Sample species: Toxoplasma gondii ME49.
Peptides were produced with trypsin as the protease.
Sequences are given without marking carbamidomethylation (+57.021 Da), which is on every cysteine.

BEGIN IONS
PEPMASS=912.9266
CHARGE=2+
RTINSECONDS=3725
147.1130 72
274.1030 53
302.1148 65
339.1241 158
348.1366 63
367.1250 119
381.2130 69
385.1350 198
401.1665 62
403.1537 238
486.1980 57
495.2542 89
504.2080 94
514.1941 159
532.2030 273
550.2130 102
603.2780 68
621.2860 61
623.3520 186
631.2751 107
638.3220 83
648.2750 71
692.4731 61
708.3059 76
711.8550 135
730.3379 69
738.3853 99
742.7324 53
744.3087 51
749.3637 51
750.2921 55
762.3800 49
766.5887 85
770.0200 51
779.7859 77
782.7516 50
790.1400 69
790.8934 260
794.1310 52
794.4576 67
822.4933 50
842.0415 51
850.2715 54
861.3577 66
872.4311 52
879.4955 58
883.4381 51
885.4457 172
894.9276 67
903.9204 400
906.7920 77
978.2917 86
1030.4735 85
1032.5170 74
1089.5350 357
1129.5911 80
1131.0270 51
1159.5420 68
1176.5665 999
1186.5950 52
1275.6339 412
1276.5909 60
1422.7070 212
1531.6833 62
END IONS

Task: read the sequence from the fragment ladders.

With m/z 912.9266 and charge 2+, the precursor has a neutral mass of 1823.839 Da.

y series | from C-terminus | start H2O + H+ (19.018):
y1 147.1130: +128.0952 = K
y3 381.2130: +234.1000 = tentatively A + Y, or F + S, or H + P, order unknown
y4 495.2542: +114.0412 = N
y5 623.3520: +128.0978 = K
y6 738.3853: +115.0333 = D
y7 885.4457: +147.0604 = F
y8 1032.5170: +147.0713 = F
y9 1089.5350: +57.0180 = G
y10 1176.5665: +87.0315 = S
y11 1275.6339: +99.0674 = V
y12 1422.7070: +147.0731 = F
From the last y ion to the whole peptide (MH+): 402.14 = a gap (residues unknown)

b-ion series, N-terminus onward, starting at 1.007 (a proton):
b 550.2130: +549.2057 = a gap (residues unknown)
b 1531.6833: +981.4703 = a gap (residues unknown)
Difference between MH+ less water and the last b ion: 275.15 = tentatively F + K, order unknown

b 1531.6833 plus y 381.2130 differs from the neutral mass plus two protons by 87.04 = S
b 1531.6833 plus y 147.1130 differs from the neutral mass plus two protons by 147.06 = F

Reading, N- to C-terminus: [gap 402.14]FVSGFFDKNSFK (unresolved stretches are given as masses).

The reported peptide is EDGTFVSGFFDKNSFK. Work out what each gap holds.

402.14 = EDGT (calculated 402.139)
Peptide mass: 1823.837 Da (calculated).

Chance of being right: 99%
Annotation: 147.1130 is y1, 274.1030 is a3, 381.2130 is y3, 385.1350 is b4-H2O, 495.2542 is y4, 532.2030 is b5-H2O, 550.2130 is b5, 623.3520 is y5, 631.2751 is b6-H2O, 638.3220 is y11++, 711.8550 is y12++, 738.3853 is y6, 762.3800 is y13++, 790.8934 is y14++, 885.4457 is y7, 903.9204 is parent-H2O++, 1032.5170 is y8, 1089.5350 is y9, 1159.5420 is y10-NH3, 1176.5665 is y10, 1275.6339 is y11, 1422.7070 is y12, 1531.6833 is b14